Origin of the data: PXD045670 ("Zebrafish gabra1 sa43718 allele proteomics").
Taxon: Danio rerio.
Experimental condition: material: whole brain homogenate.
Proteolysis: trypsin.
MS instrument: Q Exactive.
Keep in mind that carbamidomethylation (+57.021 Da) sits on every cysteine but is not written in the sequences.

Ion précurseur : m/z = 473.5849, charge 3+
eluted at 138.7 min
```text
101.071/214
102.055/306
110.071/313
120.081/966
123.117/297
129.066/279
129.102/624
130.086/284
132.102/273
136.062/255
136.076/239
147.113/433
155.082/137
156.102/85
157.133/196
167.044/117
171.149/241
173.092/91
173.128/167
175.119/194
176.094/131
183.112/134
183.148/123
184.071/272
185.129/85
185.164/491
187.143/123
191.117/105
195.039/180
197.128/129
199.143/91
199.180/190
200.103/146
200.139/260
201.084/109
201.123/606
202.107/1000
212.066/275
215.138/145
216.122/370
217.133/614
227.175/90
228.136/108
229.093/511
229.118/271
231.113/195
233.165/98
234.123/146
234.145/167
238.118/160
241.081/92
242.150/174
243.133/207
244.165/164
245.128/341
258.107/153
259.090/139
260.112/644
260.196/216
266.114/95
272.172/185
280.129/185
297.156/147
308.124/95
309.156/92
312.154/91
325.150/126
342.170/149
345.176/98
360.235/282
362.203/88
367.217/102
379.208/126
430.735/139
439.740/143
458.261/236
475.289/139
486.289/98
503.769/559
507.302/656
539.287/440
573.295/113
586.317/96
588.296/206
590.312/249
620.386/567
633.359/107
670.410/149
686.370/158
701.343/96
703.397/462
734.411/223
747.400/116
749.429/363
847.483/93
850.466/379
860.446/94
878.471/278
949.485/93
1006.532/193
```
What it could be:
1. NNLAGAEELFGRK (99%)
Formula: C61H99N19O20 | Theoretical neutral mass: 1417.7314 Da | Intensity explained: 32% | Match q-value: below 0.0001
Peak assignments: 147.113 y(1), 360.235 y(3), 507.302 y(4), 620.386 y(5), 749.429 y(6), 878.471 y(7), 439.740 y(7)(2+), 1006.532 y(9), 503.769 y(9)(2+), 539.287 y(10)(2+), 229.093 b(2), 129.102 y(1)-H2O, 130.086 y(1)-NH3, 430.735 y(7)-H2O(2+), 212.066 b(2)-NH3, 325.150 b(3)-NH3, 200.103 AGA internal, 242.150 LAG internal, 258.107 GAE internal, 102.055 imm. E, 120.081 imm. F
Probably co-isolated: PFIDLQSK/2 at m/z 474.26, with 234.145 y(2), 245.128 b(2), 362.203 y(3), 475.289 y(4), 590.312 y(5), 703.397 y(6), 850.466 y(7)